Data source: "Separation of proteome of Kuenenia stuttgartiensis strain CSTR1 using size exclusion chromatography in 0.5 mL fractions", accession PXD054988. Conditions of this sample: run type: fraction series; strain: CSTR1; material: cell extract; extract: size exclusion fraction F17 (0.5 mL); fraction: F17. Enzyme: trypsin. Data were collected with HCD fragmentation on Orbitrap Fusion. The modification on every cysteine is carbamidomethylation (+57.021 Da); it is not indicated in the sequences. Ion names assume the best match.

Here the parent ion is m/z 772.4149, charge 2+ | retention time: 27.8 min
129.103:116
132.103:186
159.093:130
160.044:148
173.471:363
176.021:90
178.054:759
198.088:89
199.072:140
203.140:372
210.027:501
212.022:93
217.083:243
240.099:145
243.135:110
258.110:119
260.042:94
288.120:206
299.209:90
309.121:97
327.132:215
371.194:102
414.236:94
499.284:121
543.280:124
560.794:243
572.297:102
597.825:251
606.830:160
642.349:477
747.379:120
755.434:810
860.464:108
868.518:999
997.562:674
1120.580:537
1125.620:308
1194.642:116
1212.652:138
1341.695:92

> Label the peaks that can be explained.
* 132.103 = y1+
* 203.140 = y2+
* 299.209 = b3+
* 414.236 = b4+
* 543.280 = b5+
* 642.349 = b6+
* 755.434 = b7+
* 868.518 = b8+
* 997.562 = b9+
* 499.284 = b9++
* 1125.620 = b10+
* 1212.652 = b11+
* 606.830 = b11++
* 1341.695 = b12+
* 1194.642 = b11-H2O+
* 597.825 = b11-H2O++
* 199.072 = int SE-H2O
* 217.083 = int SE
* 240.099 = int EQ-H2O
* 243.135 = int LE
* 258.110 = int EQ
* 288.120 = int SEA
* 371.194 = int LEQ

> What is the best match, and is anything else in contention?
KAVDEVLLEQSEAL
P(correct): 0.99

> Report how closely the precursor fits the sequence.
The error is +0.7 ppm, given a calculated m/z of 772.4143.

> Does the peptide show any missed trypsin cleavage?
Cleavage was missed after K1, for a total of 1.